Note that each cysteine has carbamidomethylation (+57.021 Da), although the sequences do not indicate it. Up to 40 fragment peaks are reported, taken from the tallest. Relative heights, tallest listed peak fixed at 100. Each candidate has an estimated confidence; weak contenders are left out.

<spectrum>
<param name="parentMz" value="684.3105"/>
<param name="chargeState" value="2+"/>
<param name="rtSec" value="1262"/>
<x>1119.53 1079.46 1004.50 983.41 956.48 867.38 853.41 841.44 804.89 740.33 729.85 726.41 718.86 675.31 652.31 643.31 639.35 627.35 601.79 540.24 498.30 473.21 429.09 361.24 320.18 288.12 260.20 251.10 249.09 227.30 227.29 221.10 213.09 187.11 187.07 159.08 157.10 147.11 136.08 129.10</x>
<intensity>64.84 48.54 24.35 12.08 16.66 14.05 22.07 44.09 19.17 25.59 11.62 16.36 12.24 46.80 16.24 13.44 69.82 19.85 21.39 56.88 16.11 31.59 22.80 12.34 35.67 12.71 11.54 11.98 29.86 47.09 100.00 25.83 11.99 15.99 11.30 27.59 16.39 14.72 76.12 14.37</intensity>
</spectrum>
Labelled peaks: 147.11 y1; 260.20 y2; 361.24 y3; 498.30 y4; 627.35 y5; 726.41 y6; 841.44 y7; 1004.50 y8; 1119.53 y9; 249.09 b2; 129.10 y1-H2O; 601.79 y10-H2O^2; 221.10 a2; 652.31 precursor-CH4SO^2; 675.31 precursor-H2O^2; 136.08 immonium Y
Match: M[Oxidation]TN[Deamidated]YDVEHTIK - almost certain, 99%
Modified residues: oxidation on M1 and deamidation on N3 | Formula: C58H90N14O22S | Share of listed intensity explained: 41% | Bond coverage: 9 of 10 | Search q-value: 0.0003 | Protein's organism: Homo sapiens

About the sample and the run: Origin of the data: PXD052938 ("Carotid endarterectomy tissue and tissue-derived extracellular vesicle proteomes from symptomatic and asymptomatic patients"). Sample source (organism): Homo sapiens. The protease used was trypsin. MS instrument: Orbitrap Exploris 480 | fragmentation: HCD.